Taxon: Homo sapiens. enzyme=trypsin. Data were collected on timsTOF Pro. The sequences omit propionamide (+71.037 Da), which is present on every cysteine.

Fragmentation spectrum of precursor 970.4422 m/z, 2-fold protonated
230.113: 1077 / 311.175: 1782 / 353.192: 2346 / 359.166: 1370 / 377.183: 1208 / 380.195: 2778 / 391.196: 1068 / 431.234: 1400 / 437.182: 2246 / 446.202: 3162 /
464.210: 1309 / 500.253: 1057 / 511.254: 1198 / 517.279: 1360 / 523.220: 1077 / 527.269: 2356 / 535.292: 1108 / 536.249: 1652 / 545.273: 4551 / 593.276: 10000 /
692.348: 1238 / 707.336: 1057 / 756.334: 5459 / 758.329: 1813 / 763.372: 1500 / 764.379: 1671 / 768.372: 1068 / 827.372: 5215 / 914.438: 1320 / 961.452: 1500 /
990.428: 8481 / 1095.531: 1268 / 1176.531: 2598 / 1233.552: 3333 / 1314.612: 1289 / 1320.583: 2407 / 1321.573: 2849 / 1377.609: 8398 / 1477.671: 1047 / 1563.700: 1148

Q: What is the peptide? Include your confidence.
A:
* GATFSVGSGSVYAYGVM(ox)DR (0.99)

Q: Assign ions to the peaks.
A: 230.11 = b(3), 359.17 = b(4)-H2O, 377.18 = b(4), 391.20 = FSVG internal, 437.18 = y(3), 446.20 = b(5)-H2O, 464.21 = b(5), 536.25 = y(4), 545.27 = b(6)-H2O, 593.28 = y(5), 707.34 = b(8), 756.33 = y(6), 763.37 = y(7)-CH4SO, 827.37 = y(7), 961.45 = prec-H2O 2+, 990.43 = y(8), 1176.53 = y(10), 1233.55 = y(11), 1320.58 = y(12), 1377.61 = y(13), 1563.70 = y(15)

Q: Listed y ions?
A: y3, y4, y5, y6, y7, y8, y10, y11, y12, y13 and y15.

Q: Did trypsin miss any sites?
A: None present.

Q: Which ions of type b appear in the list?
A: b3, b4, b5 and b8.